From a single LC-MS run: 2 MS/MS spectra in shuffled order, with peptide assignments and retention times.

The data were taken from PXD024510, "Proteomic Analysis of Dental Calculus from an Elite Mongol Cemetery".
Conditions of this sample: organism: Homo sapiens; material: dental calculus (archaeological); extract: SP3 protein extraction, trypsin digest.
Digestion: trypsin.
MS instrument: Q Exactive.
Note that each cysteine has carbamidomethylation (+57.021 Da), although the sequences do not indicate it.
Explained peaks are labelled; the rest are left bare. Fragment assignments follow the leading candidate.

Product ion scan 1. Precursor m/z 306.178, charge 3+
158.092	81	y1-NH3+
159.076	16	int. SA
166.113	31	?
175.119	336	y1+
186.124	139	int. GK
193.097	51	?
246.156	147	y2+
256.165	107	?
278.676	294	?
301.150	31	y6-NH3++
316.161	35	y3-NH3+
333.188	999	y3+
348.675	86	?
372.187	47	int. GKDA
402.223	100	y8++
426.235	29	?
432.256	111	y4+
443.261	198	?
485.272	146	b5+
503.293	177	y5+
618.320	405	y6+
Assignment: LGKDAVSAR - 0.99
tR = 14.6 min

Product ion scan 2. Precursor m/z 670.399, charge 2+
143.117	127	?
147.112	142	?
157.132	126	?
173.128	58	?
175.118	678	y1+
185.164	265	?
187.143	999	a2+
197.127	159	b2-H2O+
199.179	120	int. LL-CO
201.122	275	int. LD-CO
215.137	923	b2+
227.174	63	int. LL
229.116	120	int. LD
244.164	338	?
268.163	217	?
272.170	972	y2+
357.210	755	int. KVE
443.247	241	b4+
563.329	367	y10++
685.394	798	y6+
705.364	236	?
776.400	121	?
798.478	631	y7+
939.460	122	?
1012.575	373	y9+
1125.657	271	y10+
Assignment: TLLDVIGKVEPR - 0.99
tR = 61.7 min